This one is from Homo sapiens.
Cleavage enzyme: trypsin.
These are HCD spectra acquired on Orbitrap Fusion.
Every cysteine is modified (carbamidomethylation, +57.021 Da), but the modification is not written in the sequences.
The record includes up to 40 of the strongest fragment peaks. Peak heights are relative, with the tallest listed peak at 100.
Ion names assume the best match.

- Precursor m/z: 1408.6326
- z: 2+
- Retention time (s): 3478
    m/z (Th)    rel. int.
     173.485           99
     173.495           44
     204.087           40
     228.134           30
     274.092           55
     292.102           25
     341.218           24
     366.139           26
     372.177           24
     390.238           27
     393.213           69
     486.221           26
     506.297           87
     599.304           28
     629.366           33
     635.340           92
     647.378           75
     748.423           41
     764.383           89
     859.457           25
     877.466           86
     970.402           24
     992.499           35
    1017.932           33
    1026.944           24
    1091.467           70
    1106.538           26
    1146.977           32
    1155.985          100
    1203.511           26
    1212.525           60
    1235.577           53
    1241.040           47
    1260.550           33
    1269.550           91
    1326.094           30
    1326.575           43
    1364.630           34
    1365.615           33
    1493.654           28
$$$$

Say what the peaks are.
int(LGG) (228.134) | int(LGGL) (341.218) | int(LEE) (372.177) | b_3 (390.238) | y_4 (393.213) | y_5 (506.297) | b_6-H2O (629.366) | y_6 (635.340) | b_6 (647.378) | b_7 (748.423) | y_7 (764.383) | b_8-H2O (859.457) | b_8 (877.466) | b_9 (992.499) | b_10 (1106.538) | b_11 (1235.577) | b_12 (1364.630) | b_13 (1493.654)

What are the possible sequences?
1) LIYGTVTEDNEEEDDDTLEELGGLF: 99%

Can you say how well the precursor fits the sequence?
The calculated value is m/z 1408.6296, and the resulting error is +2.1 ppm.